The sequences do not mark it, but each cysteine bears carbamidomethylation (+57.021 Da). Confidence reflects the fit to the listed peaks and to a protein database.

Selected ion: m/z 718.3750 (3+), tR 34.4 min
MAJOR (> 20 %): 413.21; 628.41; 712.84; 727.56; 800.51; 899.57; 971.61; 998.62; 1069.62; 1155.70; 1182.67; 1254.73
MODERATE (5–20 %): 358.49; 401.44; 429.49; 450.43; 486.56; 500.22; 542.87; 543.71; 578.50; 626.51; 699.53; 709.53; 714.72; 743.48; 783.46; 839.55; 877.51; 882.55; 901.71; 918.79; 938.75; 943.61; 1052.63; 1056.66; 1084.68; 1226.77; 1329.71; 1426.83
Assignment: RLDDAGVPFLAVVGNHESTR (firm)
PTMs: none
Elemental formula: C93H149N29O30
Calculated monoisotopic mass: 2152.1025 Da
Mass error: +0.3 ppm
Share of listed intensity explained: 81%
Bonds covered: 9 of 19
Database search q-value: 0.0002
Measured neutral mass: 2152.103 Da
What each peak is:
450.43  y8 2+
486.56  b9 2+
500.22  b4 or y9 2+
542.87  b10 2+
578.50  b11 2+
628.41  b6
709.53  b7-H2O
712.84  parent-H2O 3+
727.56  b7
743.48  y6
800.51  y7
882.55  y8-NH3
899.57  y8
943.61  a9
971.61  b9
998.62  y9
1052.63  y10-NH3
1069.62  y10
1084.68  b10
1155.70  b11
1182.67  y11
1254.73  b12
1329.71  y12
1426.83  y13

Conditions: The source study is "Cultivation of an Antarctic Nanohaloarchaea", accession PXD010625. The sample: run type: fraction series; organism: Candidatus Nanohaloarchaeum antarcticus with Halorubrum lacusprofundi (enrichment co-culture); material: cells (whole cell protein extract); extract: SDS-PAGE gel slice, in-gel trypsin digest; fraction: gel slice 52-95 kDa. Proteolysis was carried out with trypsin. Instrument of acquisition: Orbitrap Fusion Lumos. The fragment scans are low resolution (about ±0.5 m/z).